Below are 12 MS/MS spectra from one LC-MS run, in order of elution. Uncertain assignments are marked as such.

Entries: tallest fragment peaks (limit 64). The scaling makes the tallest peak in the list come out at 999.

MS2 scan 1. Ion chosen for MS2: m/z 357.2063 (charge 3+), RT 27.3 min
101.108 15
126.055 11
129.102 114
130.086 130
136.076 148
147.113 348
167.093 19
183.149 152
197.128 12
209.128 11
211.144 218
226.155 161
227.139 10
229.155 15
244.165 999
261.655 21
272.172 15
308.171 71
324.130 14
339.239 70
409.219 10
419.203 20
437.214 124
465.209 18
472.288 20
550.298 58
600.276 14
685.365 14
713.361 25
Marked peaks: y1 147.113, y2 244.165, b2 308.171, b3 437.214, b4 550.298, b5 713.361, y1-H2O 129.102, y1-NH3 130.086, y2-H2O 226.155, y2-NH3 227.139, y3-H2O 339.239, b3-H2O 419.203, a3 409.219, a5 685.365, int(LP-CO) 183.149, int(LP) 211.144, immonium K 101.108, immonium Y 136.076
Proposed peptide: (cam)-IHELYLPK
Match confidence: weak
Competing matches: IH(cam)ELYLPK, very weak

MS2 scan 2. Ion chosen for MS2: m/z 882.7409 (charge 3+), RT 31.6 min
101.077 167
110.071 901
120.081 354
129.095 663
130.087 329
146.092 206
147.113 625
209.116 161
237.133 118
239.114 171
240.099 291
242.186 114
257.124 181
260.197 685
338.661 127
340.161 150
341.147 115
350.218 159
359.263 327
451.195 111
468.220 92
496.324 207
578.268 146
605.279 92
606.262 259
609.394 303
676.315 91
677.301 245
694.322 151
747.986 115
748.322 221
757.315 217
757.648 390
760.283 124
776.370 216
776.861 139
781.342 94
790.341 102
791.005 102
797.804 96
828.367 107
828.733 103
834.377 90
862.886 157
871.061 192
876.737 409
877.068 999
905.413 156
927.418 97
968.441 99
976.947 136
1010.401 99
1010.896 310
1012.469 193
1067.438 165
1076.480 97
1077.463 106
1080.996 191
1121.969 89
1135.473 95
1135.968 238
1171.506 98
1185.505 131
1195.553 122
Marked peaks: no assignments
Proposed peptide: no peptide assigned

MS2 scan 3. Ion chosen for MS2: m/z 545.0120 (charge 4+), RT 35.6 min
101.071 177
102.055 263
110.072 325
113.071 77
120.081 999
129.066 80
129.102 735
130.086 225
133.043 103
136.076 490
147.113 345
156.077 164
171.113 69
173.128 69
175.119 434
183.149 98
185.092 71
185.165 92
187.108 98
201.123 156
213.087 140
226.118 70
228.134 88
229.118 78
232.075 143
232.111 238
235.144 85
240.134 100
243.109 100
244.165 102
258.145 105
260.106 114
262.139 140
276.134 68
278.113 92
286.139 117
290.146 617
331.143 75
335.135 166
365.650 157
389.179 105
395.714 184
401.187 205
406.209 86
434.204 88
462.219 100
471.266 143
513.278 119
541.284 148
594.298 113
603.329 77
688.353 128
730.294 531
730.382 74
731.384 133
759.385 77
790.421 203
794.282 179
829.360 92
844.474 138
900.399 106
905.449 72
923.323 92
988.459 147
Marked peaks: y1 156.077, y2 243.109, y5 594.298, y7 790.421, y7^2+ 395.714, y8 905.449, b6 730.294, b6^2+ 365.650, b7 829.360, b8 900.399, immonium H 110.072, immonium C(cam) 133.043
Proposed peptide: SC(cam)RPNDVAC(cam)VLDPVHTISH
Match confidence: strong

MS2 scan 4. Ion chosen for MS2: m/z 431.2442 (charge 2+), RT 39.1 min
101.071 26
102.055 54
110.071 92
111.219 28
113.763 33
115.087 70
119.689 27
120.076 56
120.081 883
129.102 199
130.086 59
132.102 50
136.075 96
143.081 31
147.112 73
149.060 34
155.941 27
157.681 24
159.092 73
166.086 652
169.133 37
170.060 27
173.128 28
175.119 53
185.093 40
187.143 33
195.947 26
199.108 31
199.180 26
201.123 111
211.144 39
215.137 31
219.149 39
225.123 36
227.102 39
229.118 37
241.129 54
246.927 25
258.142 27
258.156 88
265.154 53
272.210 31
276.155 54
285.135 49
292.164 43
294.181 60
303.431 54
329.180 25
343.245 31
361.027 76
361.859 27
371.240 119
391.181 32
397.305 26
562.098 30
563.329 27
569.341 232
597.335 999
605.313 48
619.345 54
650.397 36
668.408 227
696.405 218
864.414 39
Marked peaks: y1 166.086, y2 265.154, b2 258.156, b3 371.240, b5 597.335, b6 696.405, b2-NH3 241.129, a3 343.245, a5 569.341, a6 668.408, int(PE-CO) 199.108, int(EV-CO) 201.123, int(IP) 211.144, int(PE) 227.102, int(EV) 229.118, immonium E 102.055, immonium F 120.081
Proposed peptide: TRIPEVF
Match confidence: moderate

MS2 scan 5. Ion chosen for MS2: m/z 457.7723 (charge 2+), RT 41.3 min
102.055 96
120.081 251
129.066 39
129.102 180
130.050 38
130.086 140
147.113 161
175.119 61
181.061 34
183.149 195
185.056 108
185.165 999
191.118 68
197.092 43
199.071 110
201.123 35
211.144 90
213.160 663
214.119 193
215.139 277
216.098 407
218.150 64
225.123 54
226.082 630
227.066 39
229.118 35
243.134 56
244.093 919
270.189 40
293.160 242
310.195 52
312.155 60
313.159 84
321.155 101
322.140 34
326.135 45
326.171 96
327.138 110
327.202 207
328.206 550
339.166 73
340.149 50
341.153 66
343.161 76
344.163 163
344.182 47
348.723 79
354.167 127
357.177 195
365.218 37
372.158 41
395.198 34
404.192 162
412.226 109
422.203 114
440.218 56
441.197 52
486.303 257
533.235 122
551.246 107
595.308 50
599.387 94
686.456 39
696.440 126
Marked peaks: y1 175.119, y4 486.303, y5 599.387, y6 696.440, y6^2+ 348.723, a2 191.118, immonium F 120.081
Proposed peptide: FAPITLPR
Match confidence: weak

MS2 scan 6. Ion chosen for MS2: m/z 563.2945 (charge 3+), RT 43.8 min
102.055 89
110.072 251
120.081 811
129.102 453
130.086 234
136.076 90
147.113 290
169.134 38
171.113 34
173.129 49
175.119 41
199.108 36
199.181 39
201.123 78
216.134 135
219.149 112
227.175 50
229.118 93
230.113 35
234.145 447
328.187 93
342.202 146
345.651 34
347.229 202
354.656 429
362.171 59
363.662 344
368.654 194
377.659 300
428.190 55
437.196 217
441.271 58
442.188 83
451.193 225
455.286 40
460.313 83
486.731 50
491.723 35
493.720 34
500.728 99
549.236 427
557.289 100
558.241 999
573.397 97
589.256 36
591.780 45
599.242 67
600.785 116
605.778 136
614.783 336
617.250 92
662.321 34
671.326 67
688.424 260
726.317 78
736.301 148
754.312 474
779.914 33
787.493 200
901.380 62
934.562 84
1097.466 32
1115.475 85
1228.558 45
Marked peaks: y1 147.113, y2 234.145, y3 347.229, y4 460.313, y5 573.397, y6 688.424, y7 787.493, y8 934.562, y13^2+ 779.914, b5 617.250, b6 754.312, b6^2+ 377.659, b7 901.380, b7^2+ 451.193, b8^2+ 500.728, b9 1115.475, b9^2+ 558.241, b10 1228.558, b10^2+ 614.783, b11^2+ 671.326, y1-H2O 129.102, y1-NH3 130.086, y2-H2O 216.134, b5-H2O 599.242, b6-H2O 736.301, b6-H2O^2+ 368.654, b7-H2O^2+ 442.188, b8-H2O^2+ 491.723, b9-H2O 1097.466, b9-H2O^2+ 549.236, b10-H2O^2+ 605.778, b11-H2O^2+ 662.321, a1 102.055, a5 589.256, a6 726.317, precursor-H2O^3+ 557.289, int(LS-CO) 173.129, int(LL-CO) 199.181, int(LS) 201.123, int(LL) 227.175, int(DL) 229.118, int(VDL) 328.187, int(DLL) 342.202, int(FVD) 362.171, int(VDLL) 441.271, int(DLLL) 455.286, immonium H 110.072, immonium F 120.081
Proposed peptide: ESDREHFVDLLLSK
Match confidence: very strong

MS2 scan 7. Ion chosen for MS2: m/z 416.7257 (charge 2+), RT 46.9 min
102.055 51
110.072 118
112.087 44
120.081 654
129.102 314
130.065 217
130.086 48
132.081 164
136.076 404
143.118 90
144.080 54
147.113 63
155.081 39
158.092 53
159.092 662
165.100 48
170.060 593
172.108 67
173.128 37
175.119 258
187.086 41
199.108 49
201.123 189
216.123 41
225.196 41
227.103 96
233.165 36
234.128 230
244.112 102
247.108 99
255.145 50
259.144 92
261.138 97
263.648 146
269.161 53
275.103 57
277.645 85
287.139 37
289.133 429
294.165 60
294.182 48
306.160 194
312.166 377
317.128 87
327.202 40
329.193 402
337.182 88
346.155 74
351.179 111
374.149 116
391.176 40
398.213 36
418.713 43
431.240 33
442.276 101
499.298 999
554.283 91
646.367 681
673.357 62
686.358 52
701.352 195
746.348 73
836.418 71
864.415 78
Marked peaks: y1 175.119, y3 329.193, y4 442.276, y5 499.298, y6 646.367, b3 391.176, y1-NH3 158.092, y3-NH3 312.166, a2 306.160, int(PG) 155.081, immonium R-NH3 112.087, immonium F 120.081, immonium W 159.092
Proposed peptide: WFGLPGR
Match confidence: very strong

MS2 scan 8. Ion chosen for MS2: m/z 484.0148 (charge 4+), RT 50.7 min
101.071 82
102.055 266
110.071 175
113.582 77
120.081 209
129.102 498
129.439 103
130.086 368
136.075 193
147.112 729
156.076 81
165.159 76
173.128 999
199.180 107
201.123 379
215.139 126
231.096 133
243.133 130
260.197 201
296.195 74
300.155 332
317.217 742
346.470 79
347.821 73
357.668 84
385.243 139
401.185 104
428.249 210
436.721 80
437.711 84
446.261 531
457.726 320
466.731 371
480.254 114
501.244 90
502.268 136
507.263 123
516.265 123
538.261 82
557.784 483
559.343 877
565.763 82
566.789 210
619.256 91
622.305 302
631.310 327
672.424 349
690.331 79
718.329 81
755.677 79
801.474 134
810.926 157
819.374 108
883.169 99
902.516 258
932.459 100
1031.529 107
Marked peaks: y1 147.112, y2 260.197, y3 317.217, y4 446.261, y5 559.343, y6 672.424, y7 801.474, y8 902.516, b2 201.123, b9 932.459, b9^2+ 466.731, b10 1031.529, b10^2+ 516.265, b11^2+ 566.789, b12^2+ 631.310, y1-H2O 129.102, y1-NH3 130.086, y4-H2O 428.249, b3-H2O 296.195, b9-H2O^2+ 457.726, b10-H2O^2+ 507.263, b11-H2O^2+ 557.784, b12-H2O^2+ 622.305, a2 173.128, int(EI-CO) 215.139, int(TE) 231.096, int(EI) 243.133, int(LEG) 300.155, immonium E 102.055, immonium H 110.071
Proposed peptide: LSLGAHDHTVTEILEGLK
Match confidence: very strong

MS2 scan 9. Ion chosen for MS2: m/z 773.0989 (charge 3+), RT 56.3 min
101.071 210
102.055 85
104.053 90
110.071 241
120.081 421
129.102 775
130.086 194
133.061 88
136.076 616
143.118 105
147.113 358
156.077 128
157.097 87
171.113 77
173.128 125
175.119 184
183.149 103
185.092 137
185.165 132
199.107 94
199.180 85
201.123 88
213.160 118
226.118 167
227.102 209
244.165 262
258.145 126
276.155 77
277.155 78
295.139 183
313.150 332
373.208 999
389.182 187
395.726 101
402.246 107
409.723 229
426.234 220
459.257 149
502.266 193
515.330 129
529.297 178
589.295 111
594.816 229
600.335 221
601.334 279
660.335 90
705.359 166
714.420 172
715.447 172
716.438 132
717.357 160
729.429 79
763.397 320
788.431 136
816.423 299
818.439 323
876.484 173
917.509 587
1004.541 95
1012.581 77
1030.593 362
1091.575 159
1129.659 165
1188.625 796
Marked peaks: y1 147.113, y2 276.155, y3 373.208, y5 529.297, y6 600.335, y7 763.397, y8 876.484, y9 1004.541, y10 1091.575, y11 1188.625, y11^2+ 594.816, b6 705.359, b7 818.439, b7^2+ 409.723, b8 917.509, b8^2+ 459.257, b9 1030.593, b10 1129.659, y1-H2O 129.102, y1-NH3 130.086, y2-H2O 258.145, b4-NH3^2+ 199.107, b9-H2O 1012.581, int(GV) 157.097, int(PS) 185.092, int(LV-CO) 185.165, int(LV) 213.160, int(PQ) 226.118, int(PE) 227.102, int(YL) 277.155, int(PSQ-H2O) 295.139, int(PSQ) 313.150, int(PQY) 389.182, int(PSQL) 426.234, int(PQYL) 502.266, int(PSQLY) 589.295, int(PQYLV) 601.334, int(PSQLYA) 660.335, int(PQYLVL) 714.420, immonium Q 101.071, immonium E 102.055, immonium Y 136.076
Proposed peptide: TSKPQYLVLVPSQLYAGVPEK
Match confidence: very strong

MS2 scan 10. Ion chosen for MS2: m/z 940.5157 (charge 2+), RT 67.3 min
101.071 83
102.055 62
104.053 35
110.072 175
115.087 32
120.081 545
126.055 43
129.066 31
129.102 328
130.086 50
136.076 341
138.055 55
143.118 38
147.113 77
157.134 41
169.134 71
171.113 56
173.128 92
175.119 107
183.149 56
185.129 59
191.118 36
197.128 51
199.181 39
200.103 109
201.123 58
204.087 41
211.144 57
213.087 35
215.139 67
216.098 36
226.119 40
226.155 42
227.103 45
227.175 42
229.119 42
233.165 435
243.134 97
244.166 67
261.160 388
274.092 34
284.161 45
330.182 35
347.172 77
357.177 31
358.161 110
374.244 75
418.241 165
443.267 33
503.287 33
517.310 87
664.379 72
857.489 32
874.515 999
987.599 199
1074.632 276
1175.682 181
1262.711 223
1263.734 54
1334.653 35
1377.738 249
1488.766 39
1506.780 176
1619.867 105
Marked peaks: y1 175.119, y4 418.241, y5 517.310, y6 664.379, y8 874.515, y9 987.599, y10 1074.632, y11 1175.682, y12 1262.711, y13 1377.738, y14 1506.780, y15 1619.867, b2 261.160, b3 374.244, b4 503.287, y8-NH3 857.489, y14-H2O 1488.766, a2 233.165, int(SL-CO) 173.128, int(LP-CO) 183.149, int(IL-CO) 199.181, int(SL) 201.123, int(LP) 211.144, int(LE-CO) 215.139, int(IL) 227.175, int(LE) 243.134, int(LED) 358.161, immonium E 102.055, immonium F 120.081
Proposed peptide: FILEDSTSLPLFVGSVR
Match confidence: very strong

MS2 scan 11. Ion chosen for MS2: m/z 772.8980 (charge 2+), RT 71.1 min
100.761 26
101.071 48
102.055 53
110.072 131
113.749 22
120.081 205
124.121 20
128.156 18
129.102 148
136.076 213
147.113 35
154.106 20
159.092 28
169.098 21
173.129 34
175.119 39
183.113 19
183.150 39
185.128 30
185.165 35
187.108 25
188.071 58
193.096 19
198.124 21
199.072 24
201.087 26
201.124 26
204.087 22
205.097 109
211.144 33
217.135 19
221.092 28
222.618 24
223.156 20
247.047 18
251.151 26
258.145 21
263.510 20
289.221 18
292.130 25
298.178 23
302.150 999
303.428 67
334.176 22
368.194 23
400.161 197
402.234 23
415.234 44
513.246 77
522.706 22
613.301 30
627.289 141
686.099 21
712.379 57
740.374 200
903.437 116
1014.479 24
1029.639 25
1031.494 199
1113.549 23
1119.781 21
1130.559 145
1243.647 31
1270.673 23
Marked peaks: y1 205.097, y2 302.150, y3 415.234, b3 400.161, b4 513.246, b5 627.289, b6 740.374, b7 903.437, b8 1031.494, b9 1130.559, b10 1243.647, a6 712.379, int(LP-CO) 183.150, int(LP) 211.144, int(HI-CO) 223.156, int(HI) 251.151, int(YQ) 292.130, immonium Q 101.071, immonium H 110.072, immonium F 120.081, immonium Y 136.076, immonium W 159.092
Proposed peptide: DFHINLYQVLPW
Match confidence: very strong

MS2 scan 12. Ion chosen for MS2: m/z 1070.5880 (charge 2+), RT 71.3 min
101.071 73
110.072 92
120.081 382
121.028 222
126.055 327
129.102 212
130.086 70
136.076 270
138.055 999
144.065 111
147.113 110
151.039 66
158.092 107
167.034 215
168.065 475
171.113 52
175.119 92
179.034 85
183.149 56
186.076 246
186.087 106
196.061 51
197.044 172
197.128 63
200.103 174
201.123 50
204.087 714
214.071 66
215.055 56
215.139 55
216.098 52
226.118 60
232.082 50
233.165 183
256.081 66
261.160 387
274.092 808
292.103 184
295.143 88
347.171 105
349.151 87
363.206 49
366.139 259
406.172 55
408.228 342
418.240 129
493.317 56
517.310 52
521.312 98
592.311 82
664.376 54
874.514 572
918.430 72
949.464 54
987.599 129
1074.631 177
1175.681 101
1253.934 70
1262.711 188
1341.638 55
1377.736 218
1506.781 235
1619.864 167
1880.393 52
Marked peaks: y1 175.119, y4 418.240, y5 517.310, y6 664.376, y8 874.514, y9 987.599, y10 1074.631, y11 1175.681, y12 1262.711, y13 1377.736, y14 1506.781, y15 1619.864, b2 261.160, b3 408.228, b4 521.312, y1-NH3 158.092, a2 233.165, a4 493.317, immonium F 120.081
Proposed peptide: LFFILEDSTSLPLFVGSVR
Match confidence: very strong

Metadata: Protease: trypsin. The mass spectrometer used for acquisition was Q Exactive HF-X.